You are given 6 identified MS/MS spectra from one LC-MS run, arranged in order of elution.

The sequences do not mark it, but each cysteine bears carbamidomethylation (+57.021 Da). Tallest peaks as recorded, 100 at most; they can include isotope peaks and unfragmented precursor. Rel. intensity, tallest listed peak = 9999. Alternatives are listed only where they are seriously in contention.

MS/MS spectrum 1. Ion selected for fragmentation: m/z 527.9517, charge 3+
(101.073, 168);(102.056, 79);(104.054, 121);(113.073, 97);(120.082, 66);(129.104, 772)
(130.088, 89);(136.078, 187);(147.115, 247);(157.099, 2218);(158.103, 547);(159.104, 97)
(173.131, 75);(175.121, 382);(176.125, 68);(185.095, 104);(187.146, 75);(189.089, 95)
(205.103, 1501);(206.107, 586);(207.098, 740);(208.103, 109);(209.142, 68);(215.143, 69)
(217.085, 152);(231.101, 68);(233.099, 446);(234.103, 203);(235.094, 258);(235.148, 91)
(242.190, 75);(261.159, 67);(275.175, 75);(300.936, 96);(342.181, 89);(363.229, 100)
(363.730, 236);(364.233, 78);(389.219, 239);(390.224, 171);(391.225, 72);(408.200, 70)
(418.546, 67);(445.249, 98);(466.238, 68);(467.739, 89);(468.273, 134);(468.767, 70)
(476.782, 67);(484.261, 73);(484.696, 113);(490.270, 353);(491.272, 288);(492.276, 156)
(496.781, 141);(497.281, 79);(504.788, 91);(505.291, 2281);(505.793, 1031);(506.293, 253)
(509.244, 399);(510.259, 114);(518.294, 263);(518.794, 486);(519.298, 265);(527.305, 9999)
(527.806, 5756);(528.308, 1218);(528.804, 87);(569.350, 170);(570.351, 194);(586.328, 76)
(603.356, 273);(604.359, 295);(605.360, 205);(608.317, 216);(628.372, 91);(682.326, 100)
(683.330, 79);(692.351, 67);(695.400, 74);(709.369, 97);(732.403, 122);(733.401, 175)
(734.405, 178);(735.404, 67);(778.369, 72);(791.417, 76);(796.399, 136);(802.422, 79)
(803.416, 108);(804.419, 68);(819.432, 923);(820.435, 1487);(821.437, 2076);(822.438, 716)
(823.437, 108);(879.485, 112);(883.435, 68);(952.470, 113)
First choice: LKDGTLASSTVTM[+15.9949]NK (confidence 0.90)
Modified residues: oxidation on M13; Taxon: Carnobacterium maltaromaticum
Peak labels: 819.432 y(8)-CH4SO | 129.104 y(1)-H2O | 509.244 y(4) | 147.115 y(1) | 608.317 y(5) | 796.399 y(7) | 732.403 y(7)-CH4SO | 104.054 Imm-M | 445.249 y(4)-CH4SO | 709.369 y(6) | 628.372 b(6) | 130.088 y(1)-NH3 | 242.190 b(2) | 408.200 y(3) | 883.435 y(8) | 261.159 y(2)

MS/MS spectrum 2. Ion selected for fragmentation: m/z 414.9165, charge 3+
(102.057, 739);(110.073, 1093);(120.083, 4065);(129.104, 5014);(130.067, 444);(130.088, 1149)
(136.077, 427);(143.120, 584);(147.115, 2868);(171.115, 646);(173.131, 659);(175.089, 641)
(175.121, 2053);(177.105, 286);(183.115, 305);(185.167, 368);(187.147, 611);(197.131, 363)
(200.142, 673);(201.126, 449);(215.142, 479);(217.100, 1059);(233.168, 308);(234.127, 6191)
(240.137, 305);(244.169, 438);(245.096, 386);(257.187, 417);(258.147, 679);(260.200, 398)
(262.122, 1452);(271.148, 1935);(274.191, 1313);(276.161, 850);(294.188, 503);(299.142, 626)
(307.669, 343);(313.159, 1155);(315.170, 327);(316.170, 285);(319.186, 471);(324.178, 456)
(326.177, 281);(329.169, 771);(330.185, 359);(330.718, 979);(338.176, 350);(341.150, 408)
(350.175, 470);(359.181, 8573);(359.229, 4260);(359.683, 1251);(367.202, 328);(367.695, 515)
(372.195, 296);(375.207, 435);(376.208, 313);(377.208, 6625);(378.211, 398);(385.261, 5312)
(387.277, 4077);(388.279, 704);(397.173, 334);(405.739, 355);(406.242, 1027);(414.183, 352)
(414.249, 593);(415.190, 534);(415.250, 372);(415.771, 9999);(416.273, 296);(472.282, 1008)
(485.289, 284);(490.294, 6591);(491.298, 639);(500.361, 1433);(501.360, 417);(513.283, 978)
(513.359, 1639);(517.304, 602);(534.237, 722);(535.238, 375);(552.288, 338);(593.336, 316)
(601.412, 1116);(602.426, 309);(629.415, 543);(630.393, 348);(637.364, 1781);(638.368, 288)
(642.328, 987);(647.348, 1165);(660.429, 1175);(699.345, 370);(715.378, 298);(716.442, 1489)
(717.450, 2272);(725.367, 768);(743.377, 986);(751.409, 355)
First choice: IRNEETILVR (confidence 0.90)
Modified residues: none; Taxon: Carnobacterium maltaromaticum
Peak labels: 387.277 y(3) | 175.121 y(1) | 500.361 y(4) | 274.191 y(2) | 313.159 b(5)-NH3²⁺ | 601.412 y(5) | 642.328 b(5) | 743.377 b(6) | 513.283 b(4) | 725.367 b(6)-H2O | 102.057 Imm-E | 388.279 y(3) iso1 | 501.360 y(4) iso1 | 715.378 a(6) | 372.195 b(6)²⁺ | 485.289 a(4)
Looks chimeric with: LGFKPIR (2+), giving 171.115 b(2) | 385.261 y(3) | 513.359 y(4) | 660.429 y(5) | 717.450 y(6)

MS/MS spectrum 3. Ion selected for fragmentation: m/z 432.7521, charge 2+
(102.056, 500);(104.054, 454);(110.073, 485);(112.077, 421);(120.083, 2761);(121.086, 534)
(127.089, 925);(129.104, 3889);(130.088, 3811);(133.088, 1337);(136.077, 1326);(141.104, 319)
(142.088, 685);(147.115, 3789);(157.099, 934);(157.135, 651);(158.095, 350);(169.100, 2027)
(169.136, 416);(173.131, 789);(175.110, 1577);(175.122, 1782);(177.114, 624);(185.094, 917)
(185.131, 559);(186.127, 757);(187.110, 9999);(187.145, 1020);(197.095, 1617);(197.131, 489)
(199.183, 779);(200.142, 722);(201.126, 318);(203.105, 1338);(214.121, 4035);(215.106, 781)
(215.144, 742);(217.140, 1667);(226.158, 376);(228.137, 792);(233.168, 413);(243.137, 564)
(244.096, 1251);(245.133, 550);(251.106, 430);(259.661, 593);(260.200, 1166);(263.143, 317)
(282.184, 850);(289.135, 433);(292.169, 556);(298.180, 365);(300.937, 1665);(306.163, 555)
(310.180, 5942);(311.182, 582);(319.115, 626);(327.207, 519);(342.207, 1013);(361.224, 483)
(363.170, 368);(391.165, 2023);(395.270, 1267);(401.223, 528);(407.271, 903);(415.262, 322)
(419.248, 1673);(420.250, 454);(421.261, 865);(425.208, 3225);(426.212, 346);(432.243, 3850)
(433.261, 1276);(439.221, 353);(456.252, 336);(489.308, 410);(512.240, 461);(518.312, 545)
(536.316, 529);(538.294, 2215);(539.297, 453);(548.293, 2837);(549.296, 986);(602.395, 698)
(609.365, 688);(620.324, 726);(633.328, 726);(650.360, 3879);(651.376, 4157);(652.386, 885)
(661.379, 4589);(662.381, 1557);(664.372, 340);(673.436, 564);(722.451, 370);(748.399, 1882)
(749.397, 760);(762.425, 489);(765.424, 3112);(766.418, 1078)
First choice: VNLIDYK (confidence 0.99)
Modified residues: none; Taxon: Carnobacterium maltaromaticum
Peak labels: 310.180 y(2) | 651.376 y(5) | 214.121 b(2) | 129.104 y(1)-H2O | 130.088 y(1)-NH3 | 147.115 y(1) | 425.208 y(3) | 765.424 y(6) | 538.294 y(4) | 748.399 y(6)-NH3 | 197.095 b(2)-NH3 | 136.077 Imm-Y | 342.207 internal LID | 749.397 y(6)-NH3 iso1 | 186.127 a(2) | 311.182 y(2) iso1 | 292.169 y(2)-H2O | 327.207 b(3) | 539.297 y(4) iso1 | 426.212 y(3) iso1 | 456.252 internal NLID

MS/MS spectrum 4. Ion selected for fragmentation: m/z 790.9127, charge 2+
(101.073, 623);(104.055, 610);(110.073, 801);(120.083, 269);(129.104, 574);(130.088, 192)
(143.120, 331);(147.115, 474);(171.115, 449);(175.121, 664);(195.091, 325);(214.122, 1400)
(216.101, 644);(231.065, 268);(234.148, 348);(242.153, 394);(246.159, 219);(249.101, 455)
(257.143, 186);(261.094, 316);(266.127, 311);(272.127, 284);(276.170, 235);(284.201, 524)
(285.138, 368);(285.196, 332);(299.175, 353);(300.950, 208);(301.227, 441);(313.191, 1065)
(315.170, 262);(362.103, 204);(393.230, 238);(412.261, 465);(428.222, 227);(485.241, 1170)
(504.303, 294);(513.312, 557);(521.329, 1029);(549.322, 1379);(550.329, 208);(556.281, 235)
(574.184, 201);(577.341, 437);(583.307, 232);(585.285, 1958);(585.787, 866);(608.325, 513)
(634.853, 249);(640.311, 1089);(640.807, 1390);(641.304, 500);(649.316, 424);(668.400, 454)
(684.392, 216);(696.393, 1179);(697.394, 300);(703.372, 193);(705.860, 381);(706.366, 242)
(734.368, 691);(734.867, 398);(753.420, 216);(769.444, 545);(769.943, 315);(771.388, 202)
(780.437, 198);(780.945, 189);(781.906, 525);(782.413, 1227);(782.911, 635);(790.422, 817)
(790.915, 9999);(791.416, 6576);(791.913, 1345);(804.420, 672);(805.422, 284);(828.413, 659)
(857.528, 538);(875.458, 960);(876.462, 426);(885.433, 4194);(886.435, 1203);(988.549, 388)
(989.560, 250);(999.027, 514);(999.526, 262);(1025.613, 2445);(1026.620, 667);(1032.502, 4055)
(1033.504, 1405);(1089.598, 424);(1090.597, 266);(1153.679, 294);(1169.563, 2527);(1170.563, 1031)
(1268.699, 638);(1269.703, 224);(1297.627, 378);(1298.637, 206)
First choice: LGIQHFGGYSQFAR (confidence 0.99)
Modified residues: none; Taxon: Carnobacterium maltaromaticum
Peak labels: 790.915 parent²⁺ | 791.416 parent²⁺ iso1 | 885.433 y(8) | 1032.502 y(9) | 1169.563 y(10) | 585.285 y(10)²⁺ | 1033.504 y(9) iso1 | 640.807 y(11)-NH3²⁺ | 549.322 b(5) | 791.913 parent²⁺ iso2 | 886.435 y(8) iso1 | 696.393 b(6) | 640.311 y(11)-H2O²⁺ | 1170.563 y(10) iso1 | 521.329 a(5) | 585.787 y(10)²⁺ iso1 | 110.073 Imm-H | 734.368 y(13)²⁺ | 175.121 y(1) | 828.413 y(7) | 216.101 internal SQ | 101.073 Imm-Q | 781.906 parent-H2O²⁺ | 284.201 b(3) | 608.325 y(5) | 641.304 y(11)-NH3²⁺ iso1 | 412.261 b(4) | 668.400 a(6) | 171.115 b(2) | 649.316 y(11)²⁺ | 734.867 y(13)²⁺ iso1 | 242.153 internal IQ | 705.860 y(12)²⁺ | 1297.627 y(11) | 285.138 internal HF | 299.175 internal GIQ | 143.120 a(2) | 266.127 internal QH | 697.394 b(6) iso1 | 120.083 Imm-F | 706.366 y(12)²⁺ iso1 | 393.230 y(3) | 246.159 y(2) | 753.420 b(7) | 550.329 b(5) iso1 | 1298.637 y(11) iso1 | 771.388 y(6) | 257.143 internal HF-CO

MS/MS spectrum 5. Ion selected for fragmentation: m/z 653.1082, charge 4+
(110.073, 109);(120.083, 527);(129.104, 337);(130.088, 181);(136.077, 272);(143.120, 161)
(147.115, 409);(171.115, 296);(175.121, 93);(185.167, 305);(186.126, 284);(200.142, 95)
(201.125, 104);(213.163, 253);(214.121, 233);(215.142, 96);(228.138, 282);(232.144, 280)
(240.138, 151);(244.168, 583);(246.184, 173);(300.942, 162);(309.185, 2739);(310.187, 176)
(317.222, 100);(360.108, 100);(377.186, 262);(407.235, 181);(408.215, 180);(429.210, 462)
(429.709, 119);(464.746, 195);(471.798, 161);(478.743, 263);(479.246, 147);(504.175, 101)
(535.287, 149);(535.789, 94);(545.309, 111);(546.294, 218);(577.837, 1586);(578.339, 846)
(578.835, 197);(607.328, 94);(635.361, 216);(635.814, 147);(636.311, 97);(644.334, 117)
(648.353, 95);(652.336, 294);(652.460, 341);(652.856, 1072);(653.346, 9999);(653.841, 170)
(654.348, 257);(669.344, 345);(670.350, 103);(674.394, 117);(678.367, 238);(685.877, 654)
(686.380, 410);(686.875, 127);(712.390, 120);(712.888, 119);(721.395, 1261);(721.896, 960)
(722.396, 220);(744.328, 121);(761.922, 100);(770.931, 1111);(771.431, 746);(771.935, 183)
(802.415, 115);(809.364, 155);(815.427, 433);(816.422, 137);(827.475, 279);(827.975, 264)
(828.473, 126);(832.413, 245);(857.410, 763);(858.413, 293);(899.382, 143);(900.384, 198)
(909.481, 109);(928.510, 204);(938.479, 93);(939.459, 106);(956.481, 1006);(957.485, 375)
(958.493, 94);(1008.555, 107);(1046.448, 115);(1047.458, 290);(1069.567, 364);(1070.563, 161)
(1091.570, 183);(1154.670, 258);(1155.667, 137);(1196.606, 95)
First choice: LGEKENADVLVATDPDADRLGIAVK (confidence 0.99)
Modified residues: none; Taxon: Carnobacterium maltaromaticum
Peak labels: 577.837 y(11)²⁺ | 721.395 y(14)²⁺ | 770.931 y(15)²⁺ | 956.481 b(9) | 721.896 y(14)²⁺ iso1 | 578.339 y(11)²⁺ iso1 | 857.410 b(8) | 771.431 y(15)²⁺ iso1 | 685.877 y(13)²⁺ | 244.168 y(5)²⁺ | 429.210 b(8)²⁺ | 686.380 y(13)²⁺ iso1 | 147.115 y(1) | 957.485 b(9) iso1 | 1069.567 b(10) | 129.104 y(1)-H2O | 185.167 internal VL-CO | 171.115 b(2) | 858.413 b(8) iso1 | 827.475 y(16)²⁺ | 827.975 y(16)²⁺ iso1 | 478.743 b(9)²⁺ | 1154.670 y(11) | 213.163 internal VL | 722.396 y(14)²⁺ iso2 | 771.935 y(15)²⁺ iso2 | 130.088 y(1)-NH3 | 246.184 y(2) | 471.798 y(9)²⁺ | 143.120 a(2) | 1070.563 b(10) iso1 | 535.287 b(10)²⁺ | 479.246 b(9)²⁺ iso1 | 1155.667 y(11) iso1 | 686.875 y(13)²⁺ iso2 | 828.473 y(16)²⁺ iso2 | 712.390 y(14)-H2O²⁺ | 712.888 y(14)-H2O²⁺ iso1 | 429.709 b(8)²⁺ iso1 | 939.459 b(9)-NH3 | 317.222 y(3) | 761.922 y(15)-H2O²⁺ | 958.493 b(9) iso2 | 535.789 b(10)²⁺ iso1 | 938.479 b(9)-H2O
Looks chimeric with: NVYIHAFLDGR (2+), giving 175.121 y(1) | 214.121 b(2) | 232.144 y(2) | 377.186 b(3) | 607.328 y(5) | 678.367 y(6) | 815.427 y(7) | 928.510 y(8) | 1091.570 y(9)

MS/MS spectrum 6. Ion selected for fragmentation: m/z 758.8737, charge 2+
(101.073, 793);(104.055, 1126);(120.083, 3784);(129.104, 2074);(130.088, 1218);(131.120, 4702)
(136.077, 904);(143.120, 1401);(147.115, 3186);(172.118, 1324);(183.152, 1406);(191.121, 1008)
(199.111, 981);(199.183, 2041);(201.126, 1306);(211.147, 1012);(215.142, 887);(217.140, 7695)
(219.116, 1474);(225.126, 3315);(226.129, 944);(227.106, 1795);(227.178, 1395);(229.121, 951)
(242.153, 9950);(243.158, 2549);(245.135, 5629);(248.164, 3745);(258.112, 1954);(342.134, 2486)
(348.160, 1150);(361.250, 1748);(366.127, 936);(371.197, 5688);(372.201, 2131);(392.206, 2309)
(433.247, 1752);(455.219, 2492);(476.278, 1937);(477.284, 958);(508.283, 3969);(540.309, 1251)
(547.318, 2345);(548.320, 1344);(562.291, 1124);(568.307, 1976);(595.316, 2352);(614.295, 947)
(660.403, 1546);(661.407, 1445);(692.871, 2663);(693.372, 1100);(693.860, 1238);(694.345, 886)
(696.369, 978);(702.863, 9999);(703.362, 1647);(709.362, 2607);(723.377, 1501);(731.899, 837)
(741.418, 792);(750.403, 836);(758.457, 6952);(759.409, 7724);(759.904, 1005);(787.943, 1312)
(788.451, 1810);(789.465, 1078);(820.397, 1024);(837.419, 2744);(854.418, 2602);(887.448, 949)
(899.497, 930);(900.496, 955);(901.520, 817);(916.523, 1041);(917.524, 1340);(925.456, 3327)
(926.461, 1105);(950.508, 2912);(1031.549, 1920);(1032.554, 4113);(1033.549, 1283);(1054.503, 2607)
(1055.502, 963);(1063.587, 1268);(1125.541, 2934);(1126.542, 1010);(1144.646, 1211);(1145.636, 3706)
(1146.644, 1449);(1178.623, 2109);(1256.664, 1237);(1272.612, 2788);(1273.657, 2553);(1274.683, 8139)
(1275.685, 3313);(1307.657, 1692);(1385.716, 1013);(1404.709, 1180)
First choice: MLFAEAMQSPYTK (confidence 0.99)
Modified residues: none; Taxon: Carnobacterium maltaromaticum
Peak labels: 217.140 a(2) | 245.135 b(2) | 508.283 y(4) | 120.083 Imm-F | 248.164 y(2) | 925.456 y(8) | 147.115 y(1) | 1125.541 y(10) | 1272.612 y(11) | 1054.503 y(9) | 854.418 y(7) | 595.316 y(5) | 392.206 b(3) | 129.104 y(1)-H2O | 723.377 y(6) | 130.088 y(1)-NH3 | 348.160 internal FAE | 104.055 Imm-M | 926.461 y(8) iso1 | 1126.542 y(10) iso1 | 1055.502 y(9) iso1 | 136.077 Imm-Y | 101.073 Imm-Q
Looks chimeric with: IPEDLLQFEGQTK (2+), giving 211.147 b(2) | 433.247 y(4) | 455.219 b(4) | 562.291 y(5) | 568.307 b(5) | 709.362 y(6) | 837.419 y(7) | 950.508 y(8) | 1063.587 y(9) | 1178.623 y(10) | 1307.657 y(11)

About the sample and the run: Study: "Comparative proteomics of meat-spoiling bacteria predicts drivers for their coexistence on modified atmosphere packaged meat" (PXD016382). Recorded for this sample: material: bacterial cells; medium: meat simulation medium; time: exponential growth phase. The proteins underwent trypsin digestion. Mass spectrometer Q Exactive HF-X, fragmentation HCD.